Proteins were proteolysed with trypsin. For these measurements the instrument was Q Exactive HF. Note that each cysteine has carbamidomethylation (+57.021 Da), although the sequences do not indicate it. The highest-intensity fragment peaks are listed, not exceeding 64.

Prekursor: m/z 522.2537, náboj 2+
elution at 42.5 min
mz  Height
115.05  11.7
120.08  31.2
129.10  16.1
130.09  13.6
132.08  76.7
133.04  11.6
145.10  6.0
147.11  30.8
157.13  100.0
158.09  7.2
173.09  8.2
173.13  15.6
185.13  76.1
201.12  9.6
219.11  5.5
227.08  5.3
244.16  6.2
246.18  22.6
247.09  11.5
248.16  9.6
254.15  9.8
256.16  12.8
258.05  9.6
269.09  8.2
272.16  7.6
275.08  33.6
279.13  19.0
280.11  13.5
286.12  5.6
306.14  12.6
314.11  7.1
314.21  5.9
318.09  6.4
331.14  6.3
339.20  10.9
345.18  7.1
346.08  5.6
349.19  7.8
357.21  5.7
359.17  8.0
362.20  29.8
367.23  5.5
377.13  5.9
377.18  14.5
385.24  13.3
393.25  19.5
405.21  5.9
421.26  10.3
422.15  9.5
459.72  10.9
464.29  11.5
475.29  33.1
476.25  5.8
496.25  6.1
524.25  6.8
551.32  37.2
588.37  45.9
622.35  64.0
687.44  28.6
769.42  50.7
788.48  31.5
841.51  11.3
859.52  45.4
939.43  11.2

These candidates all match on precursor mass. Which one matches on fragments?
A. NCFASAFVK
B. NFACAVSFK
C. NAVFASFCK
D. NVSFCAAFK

Answer: A (NCFASAFVK). b and y ions matched in the spectrum: 9 for A, 2 for B, 1 for C and 1 for D.

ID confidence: 99%
Fragment assignments: 120.08: F immonium, 129.10: y1-H2O, 130.09: y1-NH3, 133.04: C(cam) immonium, 147.11: y1, 246.18: y2, 247.09: a2, 258.05: b2-NH3, 275.08: b2, 306.14: int(FAS), 377.18: int(FASA), 393.25: y3, 405.21: int(SAFV), 422.15: b3, 464.29: y4, 551.32: y5, 622.35: y6, 769.42: y7